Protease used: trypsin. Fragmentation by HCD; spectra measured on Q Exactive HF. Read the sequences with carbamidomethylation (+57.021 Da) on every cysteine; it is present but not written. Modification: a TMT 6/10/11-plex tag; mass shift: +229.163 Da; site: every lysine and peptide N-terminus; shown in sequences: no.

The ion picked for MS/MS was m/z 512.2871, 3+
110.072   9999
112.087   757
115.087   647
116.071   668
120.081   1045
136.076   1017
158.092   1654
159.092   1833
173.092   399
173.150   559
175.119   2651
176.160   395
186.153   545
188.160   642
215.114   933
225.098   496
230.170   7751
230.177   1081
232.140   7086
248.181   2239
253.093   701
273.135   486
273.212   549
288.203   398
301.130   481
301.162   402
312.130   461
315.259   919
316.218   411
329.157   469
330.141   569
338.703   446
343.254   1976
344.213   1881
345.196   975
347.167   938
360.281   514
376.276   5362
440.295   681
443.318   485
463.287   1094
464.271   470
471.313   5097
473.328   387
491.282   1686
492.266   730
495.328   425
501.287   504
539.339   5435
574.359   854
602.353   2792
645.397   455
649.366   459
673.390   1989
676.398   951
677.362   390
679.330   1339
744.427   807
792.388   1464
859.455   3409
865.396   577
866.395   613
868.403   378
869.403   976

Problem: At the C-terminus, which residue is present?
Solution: Lysine, i.e. K.

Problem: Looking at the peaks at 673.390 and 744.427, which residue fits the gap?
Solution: They sit 71.037 apart, and that matches alanine (A) (residue mass 71.037).

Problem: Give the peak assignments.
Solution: 376.276 -> y1 +K, 539.339 -> y2 +Y, 676.398 -> y3 +H, 338.703 -> y3++, 343.254 -> b1 +L, 471.313 -> b2 +Q, 602.353 -> b3 +M, 673.390 -> b4 +A, 744.427 -> b5 +A, 859.455 -> b6 +D, 315.259 -> a1, 443.318 -> a2, 574.359 -> a3, 645.397 -> a4, 225.098 -> internal DH-CO, 253.093 -> internal DH, 273.135 -> internal HY-CO, 301.130 -> internal HY, 110.072 -> immonium H, 136.076 -> immonium Y, 230.170 -> intact tag

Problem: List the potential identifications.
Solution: LQMAADHYK (confidence 0.99)

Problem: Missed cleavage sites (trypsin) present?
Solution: No site was missed.

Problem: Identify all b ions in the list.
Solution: b1, b2, b3, b4, b5 and b6.

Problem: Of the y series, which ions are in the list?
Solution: y1, y2 and y3.

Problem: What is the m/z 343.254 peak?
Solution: The ion b1 gives the peak at m/z 343.254; it corresponds to the first residue (L), charge 1+.